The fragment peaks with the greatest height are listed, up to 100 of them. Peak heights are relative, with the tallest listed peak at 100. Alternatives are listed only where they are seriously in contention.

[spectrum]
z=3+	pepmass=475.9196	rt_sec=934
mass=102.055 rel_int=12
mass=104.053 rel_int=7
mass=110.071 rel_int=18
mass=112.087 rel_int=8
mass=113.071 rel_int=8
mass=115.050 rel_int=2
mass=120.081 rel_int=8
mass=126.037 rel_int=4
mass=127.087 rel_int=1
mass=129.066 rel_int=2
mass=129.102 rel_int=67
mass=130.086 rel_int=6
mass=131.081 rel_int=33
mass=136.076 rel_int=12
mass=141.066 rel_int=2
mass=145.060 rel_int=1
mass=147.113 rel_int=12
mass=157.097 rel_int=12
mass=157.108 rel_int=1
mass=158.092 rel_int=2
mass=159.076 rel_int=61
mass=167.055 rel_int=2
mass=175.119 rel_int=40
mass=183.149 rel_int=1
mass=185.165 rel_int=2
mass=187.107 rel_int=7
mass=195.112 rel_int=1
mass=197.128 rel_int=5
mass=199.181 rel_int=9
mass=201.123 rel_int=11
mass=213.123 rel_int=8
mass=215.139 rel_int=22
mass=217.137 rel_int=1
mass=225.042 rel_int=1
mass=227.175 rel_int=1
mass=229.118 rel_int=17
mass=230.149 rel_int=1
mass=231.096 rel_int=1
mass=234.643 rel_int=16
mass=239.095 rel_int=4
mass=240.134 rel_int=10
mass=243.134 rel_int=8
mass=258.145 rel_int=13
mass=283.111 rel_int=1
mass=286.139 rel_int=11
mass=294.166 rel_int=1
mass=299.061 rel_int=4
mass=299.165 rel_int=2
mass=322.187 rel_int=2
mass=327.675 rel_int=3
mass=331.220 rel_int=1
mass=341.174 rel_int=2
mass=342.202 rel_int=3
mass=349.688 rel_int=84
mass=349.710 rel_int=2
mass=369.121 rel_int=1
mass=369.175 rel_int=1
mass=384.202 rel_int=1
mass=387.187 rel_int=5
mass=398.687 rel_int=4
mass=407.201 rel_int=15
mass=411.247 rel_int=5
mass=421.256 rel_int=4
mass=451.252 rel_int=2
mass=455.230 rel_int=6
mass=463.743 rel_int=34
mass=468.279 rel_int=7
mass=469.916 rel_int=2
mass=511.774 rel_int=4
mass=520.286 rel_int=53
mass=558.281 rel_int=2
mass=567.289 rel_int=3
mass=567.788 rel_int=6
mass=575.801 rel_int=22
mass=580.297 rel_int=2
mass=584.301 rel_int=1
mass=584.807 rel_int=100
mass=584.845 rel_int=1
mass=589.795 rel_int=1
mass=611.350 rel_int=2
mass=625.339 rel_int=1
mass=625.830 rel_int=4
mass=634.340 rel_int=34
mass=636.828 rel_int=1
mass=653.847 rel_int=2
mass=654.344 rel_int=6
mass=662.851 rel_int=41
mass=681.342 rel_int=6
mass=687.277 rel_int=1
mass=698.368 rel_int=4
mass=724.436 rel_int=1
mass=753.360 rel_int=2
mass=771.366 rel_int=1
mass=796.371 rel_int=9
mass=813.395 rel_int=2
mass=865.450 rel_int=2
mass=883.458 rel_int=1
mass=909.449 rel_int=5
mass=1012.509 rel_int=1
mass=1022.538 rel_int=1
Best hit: TGVELIDTEHRR (prob. 99%)
PTMs: none
Elemental formula: C59H100N20O21
Theoretical neutral mass: 1424.7372 Da
Explained intensity: 85%
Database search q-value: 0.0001
Measured neutral mass: 1424.737 Da
Interpreted peaks: [(102.055, "imm(E)"), (110.071, "imm(H)"), (112.087, "imm(R-NH3)"), (129.102, "int(GV-CO)"), (131.081, "a2"), (141.066, "b2-H2O"), (157.097, "int(GV)"), (157.108, "y1-H2O"), (158.092, "y1-NH3"), (159.076, "b2"), (175.119, "y1"), (199.181, "int(LI-CO)"), (201.123, "int(VE-CO)"), (215.139, "int(EL-CO)"), (227.175, "int(LI)"), (229.118, "int(VE)"), (230.149, "a3"), (231.096, "int(TE)"), (234.643, "y3++"), (240.134, "b3-H2O"), (243.134, "int(EL)"), (258.145, "b3"), (286.139, "int(GVE)"), (294.166, "int(HR)"), (299.165, "y4++"), (331.220, "y2"), (341.174, "y5-NH3++"), (342.202, "int(VEL)"), (349.688, "y5++"), (369.175, "b4-H2O"), (387.187, "b4"), (398.687, "y6-NH3++"), (407.201, "y6++"), (451.252, "y3-NH3"), (455.230, "y7-NH3++"), (463.743, "y7++"), (468.279, "y3"), (469.916, "parent-H2O+++"), (511.774, "y8-NH3++"), (520.286, "y8++"), (575.801, "y9-H2O++"), (580.297, "y4-NH3"), (584.807, "y9++"), (625.339, "y10-H2O++"), (625.830, "y10-NH3++"), (634.340, "y10++"), (653.847, "y11-H2O++"), (654.344, "y11-NH3++"), (662.851, "y11++"), (681.342, "y5-NH3"), (698.368, "y5"), (796.371, "y6-NH3"), (813.395, "y6"), (909.449, "y7-NH3"), (1022.538, "y8-NH3")]

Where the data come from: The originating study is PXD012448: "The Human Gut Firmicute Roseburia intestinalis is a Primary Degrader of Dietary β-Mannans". This one is from Roseburia intestinalis L1-82. Protein digestion was performed with trypsin. Fragment spectra were generated by HCD and measured on Q Exactive.